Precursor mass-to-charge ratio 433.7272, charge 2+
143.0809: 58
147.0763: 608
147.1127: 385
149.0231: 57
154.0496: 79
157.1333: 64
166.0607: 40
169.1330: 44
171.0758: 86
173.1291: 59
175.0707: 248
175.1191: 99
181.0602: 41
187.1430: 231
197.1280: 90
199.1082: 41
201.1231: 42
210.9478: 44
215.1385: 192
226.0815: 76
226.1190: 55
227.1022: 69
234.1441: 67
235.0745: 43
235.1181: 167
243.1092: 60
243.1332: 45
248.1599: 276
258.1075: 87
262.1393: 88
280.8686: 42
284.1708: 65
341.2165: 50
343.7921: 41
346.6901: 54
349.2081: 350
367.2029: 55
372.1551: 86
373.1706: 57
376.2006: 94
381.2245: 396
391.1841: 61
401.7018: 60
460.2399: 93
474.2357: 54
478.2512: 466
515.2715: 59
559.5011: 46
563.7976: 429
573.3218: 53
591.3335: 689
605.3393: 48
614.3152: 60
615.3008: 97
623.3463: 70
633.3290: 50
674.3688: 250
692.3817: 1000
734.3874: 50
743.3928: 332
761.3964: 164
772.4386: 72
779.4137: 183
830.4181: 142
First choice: SSTLETTK 0.99
Calculated monoisotopic mass: 865.4393 Da | Share of listed intensity explained: 58% | Measured neutral mass: 865.440 Da | Residues whose order the peaks leave open: none
Peak identities:
m/z 147.1127: y1
m/z 248.1599: y2
m/z 349.2081: y3
m/z 478.2512: y4
m/z 591.3335: y5
m/z 692.3817: y6
m/z 779.4137: y7
m/z 175.0707: b2
m/z 460.2399: y4-H2O
m/z 573.3218: y5-H2O
m/z 674.3688: y6-H2O
m/z 761.3964: y7-H2O
m/z 258.1075: b3-H2O
m/z 147.0763: a2
m/z 187.1430: TL-CO internal
m/z 197.1280: TL-H2O internal
m/z 215.1385: TL internal
m/z 243.1332: LE internal

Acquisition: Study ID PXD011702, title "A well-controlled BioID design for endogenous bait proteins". Origin (species): Homo sapiens. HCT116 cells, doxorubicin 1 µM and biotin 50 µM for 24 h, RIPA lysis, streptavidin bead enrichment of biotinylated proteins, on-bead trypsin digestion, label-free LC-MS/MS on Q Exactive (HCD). Recorded for this sample: strain: HCT116; material: cells; treatment: doxorubicin and biotin; dose: doxorubicin 1 µM; biotin 50 µM; time: 24 h; medium: McCoy's 5A with dialyzed FBS; extract: streptavidin enrichment of biotinylated proteins. The digesting enzyme was trypsin. Analysis was carried out on Q Exactive. Processing: isotope clusters collapsed and converted to charge 1; other peaks left as measured.